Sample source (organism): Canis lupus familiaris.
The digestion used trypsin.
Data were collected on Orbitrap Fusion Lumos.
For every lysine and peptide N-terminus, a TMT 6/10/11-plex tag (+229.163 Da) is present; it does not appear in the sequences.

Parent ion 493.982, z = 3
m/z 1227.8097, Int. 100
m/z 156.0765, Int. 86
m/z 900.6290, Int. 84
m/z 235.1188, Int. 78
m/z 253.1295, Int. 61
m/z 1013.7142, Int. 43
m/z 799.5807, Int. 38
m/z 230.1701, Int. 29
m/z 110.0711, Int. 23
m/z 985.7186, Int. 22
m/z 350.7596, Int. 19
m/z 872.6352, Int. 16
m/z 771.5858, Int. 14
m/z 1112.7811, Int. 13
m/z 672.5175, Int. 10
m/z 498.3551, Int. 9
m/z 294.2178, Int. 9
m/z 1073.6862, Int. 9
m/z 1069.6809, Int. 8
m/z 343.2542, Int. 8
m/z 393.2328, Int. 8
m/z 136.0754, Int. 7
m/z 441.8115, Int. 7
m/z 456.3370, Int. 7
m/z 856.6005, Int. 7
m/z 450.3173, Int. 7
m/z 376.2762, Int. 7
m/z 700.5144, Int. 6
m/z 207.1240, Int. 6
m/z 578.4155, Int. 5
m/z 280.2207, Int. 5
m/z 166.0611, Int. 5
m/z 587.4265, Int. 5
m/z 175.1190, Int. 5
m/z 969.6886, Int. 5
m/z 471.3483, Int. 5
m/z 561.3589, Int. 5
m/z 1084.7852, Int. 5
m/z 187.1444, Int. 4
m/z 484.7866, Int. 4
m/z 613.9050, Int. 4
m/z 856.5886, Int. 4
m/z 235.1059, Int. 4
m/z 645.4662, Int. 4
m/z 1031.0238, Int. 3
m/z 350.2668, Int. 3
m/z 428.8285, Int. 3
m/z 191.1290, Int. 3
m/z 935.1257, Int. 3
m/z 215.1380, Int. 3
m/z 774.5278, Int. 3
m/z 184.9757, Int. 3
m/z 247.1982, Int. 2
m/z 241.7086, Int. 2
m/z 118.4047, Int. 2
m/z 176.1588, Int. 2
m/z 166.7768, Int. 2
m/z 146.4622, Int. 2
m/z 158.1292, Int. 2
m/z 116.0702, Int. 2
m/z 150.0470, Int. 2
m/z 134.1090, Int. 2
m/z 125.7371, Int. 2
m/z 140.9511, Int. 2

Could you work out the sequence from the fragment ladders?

The neutral mass is 1478.924 Da for the 3+ precursor at m/z 493.982.

From the N-terminus, the b series, with one proton (1.007) as its origin:
b1 587.4265: +586.4192 = K(+229.16) with the terminal +229.16
b2 700.5144: +113.0879 = L/I
b3 799.5807: +99.0663 = V
b4 900.6290: +101.0483 = T
b5 1013.7142: +113.0852 = L/I
b6 1112.7811: +99.0669 = V
b7 1227.8097: +115.0286 = D
Going from the last b ion to the whole peptide (MH+ minus water): 234.11 = a gap that could be A + Y, or F + S, or H + P

Together the steps give KLVTLVD<gap 234.11>, with each open stretch written as its mass. Any L could be I.

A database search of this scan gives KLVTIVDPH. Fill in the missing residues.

PH weighs 234.112, for the gap of 234.11.
Calculated mass 1478.923 Da; observed 1478.924 Da.

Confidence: 99%
Fragment annotation: b7 = 1227.8097; y1 = 156.0765; b4 = 900.6290; y2-H2O = 235.1188; y2 = 253.1295; b5 = 1013.7142; b3 = 799.5807; cleaved tag = 230.1701; imm H = 110.0711; a5 = 985.7186; b2++ = 350.7596; a4 = 872.6352; a3 = 771.5858; b6 = 1112.7811; a2 = 672.5175; b5-H2O++ = 498.3551; b1++ = 294.2178; b4-H2O++ = 441.8115; b2 = 700.5144; b1 = 587.4265; a6 = 1084.7852; int(TI-CO) = 187.1444; int(TI) = 215.1380